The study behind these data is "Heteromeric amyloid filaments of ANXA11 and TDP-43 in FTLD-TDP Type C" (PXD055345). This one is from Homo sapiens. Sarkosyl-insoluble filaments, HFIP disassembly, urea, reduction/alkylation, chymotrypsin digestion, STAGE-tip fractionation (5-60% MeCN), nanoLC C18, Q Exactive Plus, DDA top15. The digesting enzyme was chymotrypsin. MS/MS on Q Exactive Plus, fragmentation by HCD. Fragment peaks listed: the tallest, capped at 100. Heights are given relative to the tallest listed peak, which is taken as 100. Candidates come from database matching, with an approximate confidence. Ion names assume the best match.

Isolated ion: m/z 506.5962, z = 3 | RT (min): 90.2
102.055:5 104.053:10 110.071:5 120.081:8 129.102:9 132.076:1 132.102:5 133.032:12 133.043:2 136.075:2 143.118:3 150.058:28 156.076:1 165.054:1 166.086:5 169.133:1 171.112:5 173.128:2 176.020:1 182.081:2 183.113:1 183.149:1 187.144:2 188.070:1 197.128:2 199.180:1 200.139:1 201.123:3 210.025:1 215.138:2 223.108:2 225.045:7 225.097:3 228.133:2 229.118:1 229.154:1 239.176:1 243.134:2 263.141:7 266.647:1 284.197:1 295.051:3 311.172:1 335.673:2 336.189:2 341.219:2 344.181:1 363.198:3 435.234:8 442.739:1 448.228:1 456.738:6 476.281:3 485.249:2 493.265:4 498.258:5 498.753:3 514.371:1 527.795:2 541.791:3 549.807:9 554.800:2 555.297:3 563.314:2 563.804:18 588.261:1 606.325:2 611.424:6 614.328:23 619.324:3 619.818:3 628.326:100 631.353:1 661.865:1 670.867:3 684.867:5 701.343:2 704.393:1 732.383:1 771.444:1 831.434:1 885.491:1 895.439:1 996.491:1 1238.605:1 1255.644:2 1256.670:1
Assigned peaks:
m/z 150.058: y1 +M
m/z 263.141: y2 +I
m/z 335.673: b5++
m/z 456.738: b7++ +LE
m/z 563.804: b9++ +TL
m/z 1255.644: b10 +E
m/z 628.326: b10++
m/z 684.867: b11++ +I
m/z 895.439: b7-NH3
m/z 448.228: b7-NH3++
m/z 996.491: b8-NH3
m/z 498.258: b8-H2O++
m/z 498.753: b8-NH3++
m/z 554.800: b9-H2O++
m/z 1238.605: b10-NH3
m/z 619.324: b10-H2O++
m/z 619.818: b10-NH3++
m/z 187.144: internal TL-CO
m/z 197.128: internal TL-H2O
m/z 215.138: internal TL
m/z 243.134: internal EL
m/z 344.181: internal LET
m/z 102.055: imm(E)
m/z 104.053: imm(M)
m/z 555.297: b9-H2O++ isotope
Call: RRMPELETLEIM (very likely)
Chemical formula: C64H112N18O20S2; Theoretical neutral mass: 1516.7742 Da; Error: -4.9 ppm; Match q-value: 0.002; Neutral mass: 1516.767 Da; Cleavage: one end was not made by the enzyme; Residues whose order the peaks leave open: R1-E5, L6-E7, T8-L9